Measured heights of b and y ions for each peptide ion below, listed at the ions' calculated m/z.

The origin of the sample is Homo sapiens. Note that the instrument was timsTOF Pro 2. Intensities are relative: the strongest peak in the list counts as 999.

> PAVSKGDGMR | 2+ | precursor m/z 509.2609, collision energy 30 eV
(268.166) 711 (b3)
(306.159) 618 (y2)
(355.198) 319 (b4)
(363.181) 494 (y3)
(478.208) 433 (y4)
(483.293) 474 (b5)
(535.229) 896 (y5)
(663.324) 999 (y6)
(750.356) 917 (y7)
(843.403) 330 (b9)
(849.425) 628 (y8)
(920.462) 330 (y9)

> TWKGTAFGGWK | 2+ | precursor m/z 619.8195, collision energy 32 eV
(288.134) 187 (b2)
(447.235) 333 (y4)
(473.251) 317 (b4)
(574.298) 398 (b5)
(594.303) 171 (y5)
(645.336) 349 (b6)
(665.341) 788 (y6)
(766.388) 398 (y7)
(792.404) 577 (b7)
(823.410) 569 (y8)
(951.505) 999 (y9)
(1092.526) 89 (b10)

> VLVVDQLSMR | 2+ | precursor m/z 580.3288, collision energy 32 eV
(213.160) 506 (b2)
(312.228) 598 (b3)
(393.191) 267 (y3)
(506.276) 422 (y4)
(526.324) 218 (b5)
(634.334) 295 (y5)
(654.382) 70 (b6)
(749.361) 535 (y6)
(848.429) 739 (y7)
(947.498) 999 (y8)
(1060.582) 141 (y9)

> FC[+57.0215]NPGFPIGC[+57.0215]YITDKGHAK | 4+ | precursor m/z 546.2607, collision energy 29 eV
(308.106) 379 (b2)
(412.230) 463 (y4)
(422.149) 558 (b3)
(540.325) 242 (y5)
(576.224) 337 (b5)
(625.303) 347 (y11++)
(655.352) 589 (y6)
(723.292) 526 (b6)
(730.372) 379 (y13++)
(756.400) 999 (y7)
(869.484) 294 (y8)
(1032.547) 273 (y9)
(1249.599) 105 (y11)
(1362.683) 294 (y12)

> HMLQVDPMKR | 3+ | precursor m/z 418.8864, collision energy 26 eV
(266.157) 193 (y4++)
(269.107) 393 (b2)
(303.214) 48 (y2)
(382.191) 237 (b3)
(434.254) 999 (y3)
(437.234) 144 (y7++)
(510.249) 478 (b4)
(531.307) 521 (y4)
(559.296) 156 (y9++)
(609.318) 405 (b5)
(646.334) 329 (y5)
(724.345) 144 (b6)

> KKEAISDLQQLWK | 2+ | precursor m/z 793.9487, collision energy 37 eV
(333.192) 711 (y2)
(386.240) 220 (b3)
(446.276) 169 (y3)
(457.277) 898 (b4)
(570.361) 999 (b5)
(657.393) 169 (b6)
(702.393) 203 (y5)
(815.477) 948 (y6)
(885.504) 169 (b8)
(930.504) 626 (y7)
(1013.563) 169 (b9)
(1017.536) 931 (y8)
(1130.620) 779 (y9)
(1141.621) 660 (b10)
(1201.658) 169 (y10)
(1254.705) 474 (b11)
(1330.700) 525 (y11)
(1458.795) 745 (y12)

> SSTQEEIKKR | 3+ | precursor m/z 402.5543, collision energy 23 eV
(303.214) 744 (y2)
(401.743) 999 (y6++)
(431.309) 856 (y3)
(465.772) 724 (y7++)
(516.272) 296 (b9++)
(516.296) 683 (y8++)
(544.393) 377 (y4)
(559.812) 520 (y9++)
(673.436) 571 (y5)
(802.478) 255 (y6)
(930.537) 377 (y7)

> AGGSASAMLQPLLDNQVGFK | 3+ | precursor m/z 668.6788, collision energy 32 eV
(294.181) 913 (y2)
(344.156) 505 (b5)
(351.203) 462 (y3)
(450.271) 322 (y4)
(502.226) 322 (b7)
(517.287) 666 (y9++)
(565.814) 741 (y10++)
(633.266) 215 (b8)
(692.373) 279 (y6)
(746.350) 634 (b9)
(807.400) 559 (y7)
(874.409) 269 (b10)
(920.484) 473 (y8)
(1033.568) 601 (y9)
(1130.620) 999 (y10)

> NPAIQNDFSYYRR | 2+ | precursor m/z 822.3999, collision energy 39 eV
(283.140) 723 (b3)
(396.224) 744 (b4)
(524.283) 999 (b5)
(753.353) 468 (b7)
(891.447) 850 (y6)
(1120.517) 893 (y8)
(1248.576) 893 (y9)
(1469.681) 446 (b12)

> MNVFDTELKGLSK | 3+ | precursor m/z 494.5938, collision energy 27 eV
(246.091) 669 (b2)
(345.159) 479 (b3)
(404.250) 471 (y4)
(438.263) 322 (y8++)
(495.777) 999 (y9++)
(532.345) 314 (y5)
(569.311) 669 (y10++)
(607.254) 413 (b5)
(618.845) 405 (y11++)
(645.429) 413 (y6)
(668.334) 198 (b12++)
(675.867) 83 (y12++)
(774.472) 305 (y7)
(875.520) 330 (y8)
(990.547) 107 (y9)
(1137.615) 190 (y10)

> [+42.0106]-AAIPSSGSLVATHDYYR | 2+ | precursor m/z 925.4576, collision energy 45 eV
(298.176) 989 (b3)
(338.182) 401 (y2)
(395.229) 999 (b4)
(501.246) 392 (y3)
(569.293) 127 (b6)
(616.273) 783 (y4)
(713.346) 245 (b8)
(753.331) 372 (y5)
(854.379) 118 (y6)
(925.416) 705 (y7)
(1024.485) 774 (y8)
(1137.569) 421 (y9)
(1224.601) 539 (y10)
(1281.622) 108 (y11)
(1455.686) 98 (y13)
(1552.739) 548 (y14)
(1665.823) 401 (y15)

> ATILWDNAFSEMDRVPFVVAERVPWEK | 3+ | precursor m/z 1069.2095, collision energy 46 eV
(399.260) 463 (b4)
(559.287) 610 (y4)
(856.486) 294 (y14++)
(875.417) 652 (b15++)
(1161.091) 368 (y19++)
(1311.145) 841 (y22++)
(1404.184) 116 (y23++)
(1456.795) 999 (y12)
(1460.726) 252 (y24++)

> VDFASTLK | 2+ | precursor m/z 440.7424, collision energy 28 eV
(361.245) 143 (y3)
(448.277) 899 (y4)
(519.314) 528 (y5)
(666.382) 157 (y6)
(781.409) 999 (y7)

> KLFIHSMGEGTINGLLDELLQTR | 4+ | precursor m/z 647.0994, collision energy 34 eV
(276.167) 168 (y2)
(389.255) 180 (b3)
(404.225) 502 (y3)
(429.239) 397 (b7++)
(457.749) 484 (b8++)
(502.339) 161 (b4)
(517.309) 999 (y4)
(522.271) 161 (b9++)
(550.781) 279 (b10++)
(601.305) 720 (b11++)
(630.393) 360 (y5)
(636.351) 143 (y11++)
(639.398) 62 (b5)
(714.869) 174 (b13++)
(743.380) 242 (b14++)
(743.417) 273 (y13++)
(759.436) 62 (y6)
(799.922) 310 (b15++)
(856.464) 223 (b16++)
(857.470) 136 (b7)
(874.463) 379 (y7)
(913.977) 230 (b17++)
(914.492) 230 (b8)
(987.547) 217 (y8)
(1043.534) 62 (b9)
(1100.556) 87 (b10)
(1157.652) 310 (y10)
(1201.603) 130 (b11)
(1314.688) 130 (b12)